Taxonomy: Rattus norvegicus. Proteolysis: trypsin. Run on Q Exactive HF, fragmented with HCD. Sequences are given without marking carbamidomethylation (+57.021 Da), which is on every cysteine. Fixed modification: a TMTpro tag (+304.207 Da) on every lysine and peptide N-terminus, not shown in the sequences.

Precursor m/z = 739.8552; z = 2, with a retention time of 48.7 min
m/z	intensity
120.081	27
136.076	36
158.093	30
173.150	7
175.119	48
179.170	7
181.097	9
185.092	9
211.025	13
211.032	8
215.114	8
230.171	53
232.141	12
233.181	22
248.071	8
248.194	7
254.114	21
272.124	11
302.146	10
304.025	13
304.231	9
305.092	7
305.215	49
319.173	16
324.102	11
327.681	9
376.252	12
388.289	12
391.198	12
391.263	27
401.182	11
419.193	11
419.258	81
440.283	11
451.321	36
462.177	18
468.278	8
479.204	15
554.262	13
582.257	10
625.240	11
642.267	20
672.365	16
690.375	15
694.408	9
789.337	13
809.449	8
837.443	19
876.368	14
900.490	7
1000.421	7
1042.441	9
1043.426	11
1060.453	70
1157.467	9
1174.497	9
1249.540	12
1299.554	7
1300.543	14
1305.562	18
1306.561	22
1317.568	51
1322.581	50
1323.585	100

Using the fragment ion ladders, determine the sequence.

The uncharged mass of the precursor at m/z 739.8552 (2+) is 1477.696 Da.

y ions read from the C-terminal end; the starting point is water plus a proton (19.018):
y1 175.119: +156.101 = R
y2 232.141: +57.022 = G
y3 319.173: +87.032 = S
y4 479.204: +160.031 = C(+57.02)
y5 642.267: +163.063 = Y
y6 789.337: +147.070 = F
y7 876.368: +87.031 = S
y9 1060.453: +184.085 = a gap that could be P + S
Last y ion to MH+: 418.25 = N with the terminal +304.21

b ladder as read from the N-terminus, with a proton (1.007) as the base:
b1 419.258: +418.251 = N with the terminal +304.21
b ion 690.375: +271.117 = a gap that could be D + R
b ion 837.443: +147.068 = F

These singly charged ions give only part of the sequence: N(184.085 Da)SFYCSGR.

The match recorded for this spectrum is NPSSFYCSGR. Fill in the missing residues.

184.085 = PS (calculated 184.085)
Its calculated mass is 1477.694 Da, and the precursor gives 1477.696.

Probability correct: 0.99
Fragment assignments:
175.119	y1 +R
232.141	y2 +G
319.173	y3 +S
479.204	y4 +C
642.267	y5 +Y
789.337	y6 +F
876.368	y7 +S
1060.453	y9 +PS
419.258	b1 +N
690.375	b4 +PSS
837.443	b5 +F
158.093	y1-NH3
215.114	y2-NH3
302.146	y3-NH3
462.177	y4-NH3
625.240	y5-NH3
1042.441	y9-H2O
1043.426	y9-NH3
672.365	b4-H2O
391.263	a1
809.449	a5
185.092	int(PS)
248.071	int(CS)
254.114	int(PSS-H2O)
272.124	int(PSS)
305.092	int(CSG)
324.102	int(YC)
419.193	int(PSSF)
582.257	int(PSSFY)
120.081	imm F
136.076	imm Y
305.215	intact tag